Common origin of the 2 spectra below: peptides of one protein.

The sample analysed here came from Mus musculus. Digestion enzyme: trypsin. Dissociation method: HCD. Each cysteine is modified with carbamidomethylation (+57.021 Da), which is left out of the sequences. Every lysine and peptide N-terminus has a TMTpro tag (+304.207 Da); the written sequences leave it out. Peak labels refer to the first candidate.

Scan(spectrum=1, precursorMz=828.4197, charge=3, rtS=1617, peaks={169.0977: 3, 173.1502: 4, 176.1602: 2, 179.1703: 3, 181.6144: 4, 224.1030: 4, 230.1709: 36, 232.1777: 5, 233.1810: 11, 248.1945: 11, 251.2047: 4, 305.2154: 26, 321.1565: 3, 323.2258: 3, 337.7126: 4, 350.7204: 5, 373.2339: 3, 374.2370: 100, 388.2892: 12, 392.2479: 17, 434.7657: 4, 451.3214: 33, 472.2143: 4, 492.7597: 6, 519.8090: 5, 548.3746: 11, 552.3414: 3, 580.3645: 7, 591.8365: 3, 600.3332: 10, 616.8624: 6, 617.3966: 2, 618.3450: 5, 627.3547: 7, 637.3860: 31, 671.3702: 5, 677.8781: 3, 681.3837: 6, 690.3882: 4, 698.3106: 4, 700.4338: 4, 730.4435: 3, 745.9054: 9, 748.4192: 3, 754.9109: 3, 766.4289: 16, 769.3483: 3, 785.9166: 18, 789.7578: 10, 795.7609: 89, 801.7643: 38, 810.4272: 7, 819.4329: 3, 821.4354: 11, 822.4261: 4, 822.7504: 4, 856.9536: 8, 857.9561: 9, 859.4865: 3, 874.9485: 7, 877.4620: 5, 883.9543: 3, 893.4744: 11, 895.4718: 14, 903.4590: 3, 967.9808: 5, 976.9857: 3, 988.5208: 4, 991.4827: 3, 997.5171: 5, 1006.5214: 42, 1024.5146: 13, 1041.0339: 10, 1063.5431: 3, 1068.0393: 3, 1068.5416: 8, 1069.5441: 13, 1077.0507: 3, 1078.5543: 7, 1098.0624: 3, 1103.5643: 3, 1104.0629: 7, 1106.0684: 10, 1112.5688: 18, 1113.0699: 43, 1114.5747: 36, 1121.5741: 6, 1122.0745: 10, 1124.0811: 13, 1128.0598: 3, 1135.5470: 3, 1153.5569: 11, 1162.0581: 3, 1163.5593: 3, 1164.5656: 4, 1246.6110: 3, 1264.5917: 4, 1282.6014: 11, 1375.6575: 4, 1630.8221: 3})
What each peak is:
305.2154: whole tag
451.3214: y(1)
472.2143: b(1)
552.3414: b(5)-H3PO4 2+
580.3645: y(2)
600.3332: b(3)-H3PO4
616.8624: b(6)-H3PO4 2+
637.3860: y(3)
671.3702: b(4)-H3PO4
681.3837: b(7)-H3PO4 2+
698.3106: b(3)
730.4435: int(PEAK)
745.9054: b(8)-H3PO4 2+
748.4192: y(4)-H2O
766.4289: y(4)
769.3483: b(4)
795.7609: precursor-H3PO4 3+
810.4272: b(9)-H3PO4 2+
822.7504: precursor-NH3 3+
857.9561: y(9) 2+
859.4865: int(PEAKE)
874.9485: b(10)-H3PO4 2+
877.4620: y(5)-H2O
893.4744: y(10) 2+
895.4718: y(5)
903.4590: b(11)-H3PO4 2+
967.9808: b(12)-H3PO4 2+
997.5171: y(12)-H2O 2+
1006.5214: y(12) 2+
1024.5146: y(6)
1135.5470: y(7)-H2O
1153.5569: y(7)
1264.5917: y(8)-H2O
1282.6014: y(8)
Call: S[Phospho]PEAKEEEEEGEK
Probability correct: 99%

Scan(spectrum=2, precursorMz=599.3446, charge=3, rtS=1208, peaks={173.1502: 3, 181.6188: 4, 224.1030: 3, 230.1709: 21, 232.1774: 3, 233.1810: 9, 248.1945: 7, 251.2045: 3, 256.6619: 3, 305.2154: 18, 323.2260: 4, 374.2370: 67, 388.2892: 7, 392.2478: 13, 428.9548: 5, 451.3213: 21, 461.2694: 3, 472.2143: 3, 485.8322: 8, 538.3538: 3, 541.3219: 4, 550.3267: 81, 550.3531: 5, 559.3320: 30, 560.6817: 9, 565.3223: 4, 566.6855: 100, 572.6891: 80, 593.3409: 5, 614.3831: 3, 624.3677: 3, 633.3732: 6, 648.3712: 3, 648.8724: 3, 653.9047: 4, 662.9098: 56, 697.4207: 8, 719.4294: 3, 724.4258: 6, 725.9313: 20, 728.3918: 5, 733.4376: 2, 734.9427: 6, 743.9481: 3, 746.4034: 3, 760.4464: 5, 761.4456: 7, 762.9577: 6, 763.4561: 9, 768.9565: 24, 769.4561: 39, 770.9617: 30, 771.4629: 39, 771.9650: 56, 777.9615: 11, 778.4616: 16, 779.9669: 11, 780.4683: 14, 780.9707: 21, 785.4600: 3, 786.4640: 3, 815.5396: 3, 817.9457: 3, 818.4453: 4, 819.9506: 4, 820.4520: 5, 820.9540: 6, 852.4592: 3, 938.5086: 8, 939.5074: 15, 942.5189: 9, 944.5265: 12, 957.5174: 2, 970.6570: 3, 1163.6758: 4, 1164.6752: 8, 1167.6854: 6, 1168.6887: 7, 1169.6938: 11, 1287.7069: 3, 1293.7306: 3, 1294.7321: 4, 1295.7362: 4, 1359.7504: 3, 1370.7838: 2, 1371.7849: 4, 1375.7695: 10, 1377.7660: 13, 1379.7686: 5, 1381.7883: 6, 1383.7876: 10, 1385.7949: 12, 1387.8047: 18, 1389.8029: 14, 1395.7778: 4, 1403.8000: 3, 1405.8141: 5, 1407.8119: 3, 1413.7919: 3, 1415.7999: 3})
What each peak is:
305.2154: whole tag
451.3213: y(1)
472.2143: b(1)
485.8322: y(3) 2+
550.3531: y(4) 2+
566.6855: precursor-H3PO4 3+
593.3409: precursor-H2O 3+
614.3831: y(5) 2+
624.3677: b(6)-H3PO4 2+
653.9047: y(6)-H2O 2+
662.9098: y(6) 2+
728.3918: b(4)-H3PO4
970.6570: y(3)
Call: S[Phospho]PQESKK
Probability correct: 98%

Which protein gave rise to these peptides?
Neurofilament medium polypeptide (Nefm, P08553).

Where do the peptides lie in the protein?
SPEAKEEEEEGEK (506-518), SPQESKK (723-729).

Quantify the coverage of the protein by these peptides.
2% (20 of 848 residues).